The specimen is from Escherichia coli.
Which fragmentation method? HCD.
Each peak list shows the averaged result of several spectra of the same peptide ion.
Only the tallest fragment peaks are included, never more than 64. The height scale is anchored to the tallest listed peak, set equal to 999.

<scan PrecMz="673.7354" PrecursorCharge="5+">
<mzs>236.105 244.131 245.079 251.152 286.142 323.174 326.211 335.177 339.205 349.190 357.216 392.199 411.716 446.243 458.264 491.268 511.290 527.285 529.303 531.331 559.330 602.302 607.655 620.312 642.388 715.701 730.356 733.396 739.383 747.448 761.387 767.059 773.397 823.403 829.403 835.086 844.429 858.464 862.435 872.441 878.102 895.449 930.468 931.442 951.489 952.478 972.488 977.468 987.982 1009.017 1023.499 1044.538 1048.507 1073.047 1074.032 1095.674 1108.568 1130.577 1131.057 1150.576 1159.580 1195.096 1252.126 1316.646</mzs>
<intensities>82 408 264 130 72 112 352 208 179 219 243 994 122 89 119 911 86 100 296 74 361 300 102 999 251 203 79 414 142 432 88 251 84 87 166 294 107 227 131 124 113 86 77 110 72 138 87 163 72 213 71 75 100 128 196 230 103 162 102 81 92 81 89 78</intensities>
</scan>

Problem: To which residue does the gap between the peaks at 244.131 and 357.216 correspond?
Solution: The peaks are 113.085 apart, matching leucine or isoleucine (L/I) with residue mass 113.084.

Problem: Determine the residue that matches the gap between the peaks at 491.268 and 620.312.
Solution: The separation is 129.044, consistent with glutamate (E) at residue mass 129.043.

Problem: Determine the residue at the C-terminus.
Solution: That is lysine (K).

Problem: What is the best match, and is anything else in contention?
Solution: DKLTAITDWTAENVHHAIQATADELEVGMGK
Probability: 0.99

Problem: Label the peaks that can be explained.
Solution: 620.312 = y6, 392.199 = y4, 491.268 = y5, 733.396 = y7, 244.131 = b2, 602.302 = y6-H2O, 529.303 = b5, 835.086 = b23^3, 245.079 = int(DE), 642.388 = b6, 357.216 = b3, 858.464 = b8, 1009.017 = b18^2, 335.177 = y3, 715.701 = b19^3, 339.205 = b3-H2O, 977.468 = y9, 739.383 = b20^3, 952.478 = b17^2, 862.435 = y8, 1073.047 = b19^2, 458.264 = b4, 878.102 = b24^3, 844.429 = y8-H2O, 1108.568 = b20^2, 1048.507 = y10, 1252.126 = b23^2, 511.290 = b5-H2O, 1150.576 = b21-NH3^2, 730.356 = b13^2, 1316.646 = b24^2, 1044.538 = b9, 286.142 = int(EVG)

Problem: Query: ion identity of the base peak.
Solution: Identity of m/z 620.312: y6 - the last 6 residues (EVGMGK), charge 1+.

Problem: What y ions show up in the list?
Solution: y3, y4, y5, y6, y7, y8, y9 and y10.

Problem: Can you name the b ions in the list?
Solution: b2, b3, b4, b5, b6, b8, b9, b13, b17, b18, b19, b20, b23 and b24.